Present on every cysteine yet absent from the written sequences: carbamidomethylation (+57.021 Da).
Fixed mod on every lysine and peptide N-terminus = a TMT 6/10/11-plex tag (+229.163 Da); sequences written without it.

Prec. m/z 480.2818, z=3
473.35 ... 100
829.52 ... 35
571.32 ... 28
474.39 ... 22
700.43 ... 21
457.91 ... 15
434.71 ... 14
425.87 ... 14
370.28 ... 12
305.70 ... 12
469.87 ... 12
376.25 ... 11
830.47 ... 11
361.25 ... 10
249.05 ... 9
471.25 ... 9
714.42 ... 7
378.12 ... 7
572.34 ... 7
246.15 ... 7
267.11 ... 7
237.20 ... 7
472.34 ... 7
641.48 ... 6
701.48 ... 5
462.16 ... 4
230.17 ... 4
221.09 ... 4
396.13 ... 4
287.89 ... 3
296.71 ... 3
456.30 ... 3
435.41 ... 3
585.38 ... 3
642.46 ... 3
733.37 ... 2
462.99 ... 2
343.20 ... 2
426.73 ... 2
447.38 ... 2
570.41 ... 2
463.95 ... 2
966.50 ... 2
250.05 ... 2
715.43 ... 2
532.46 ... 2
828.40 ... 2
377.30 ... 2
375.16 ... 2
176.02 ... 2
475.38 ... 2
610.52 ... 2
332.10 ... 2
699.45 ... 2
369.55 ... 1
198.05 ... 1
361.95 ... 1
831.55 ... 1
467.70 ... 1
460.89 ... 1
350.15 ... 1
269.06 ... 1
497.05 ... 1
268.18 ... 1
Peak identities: 376.25: y1, 473.35: y2, 237.20: y2^2, 305.70: y3^2, 370.28: y4^2, 434.71: y5^2, 343.20: b1, 571.32: b3, 700.43: b4, 829.52: b5, 966.50: b6, 361.25: y4-H2O^2, 425.87: y5-H2O^2, 377.30: y1 iso1, 474.39: y2 iso1, 572.34: b3 iso1, 701.48: b4 iso1, 830.47: b5 iso1
Call: ILDEEHPK, probability 0.99
Mods: only the fixed ones; Error: +0.2 ppm; Backbone bonds with an ion: 6 of 7; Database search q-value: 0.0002; Protein match: ATP-binding cassette sub-family C member 5 (ABCC5, O15440); Position in protein: 71-78; Organism: Homo sapiens; Residues the ladder does not order: L2-D3

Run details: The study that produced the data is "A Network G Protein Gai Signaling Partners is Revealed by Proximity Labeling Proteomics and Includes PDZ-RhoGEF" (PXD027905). The material is from Homo sapiens. Digestion protease: trypsin. The peptide ions were fragmented by CID; the mass spectrometer was Orbitrap Fusion. Fragments were measured at unit resolution, so match them within 0.5 m/z.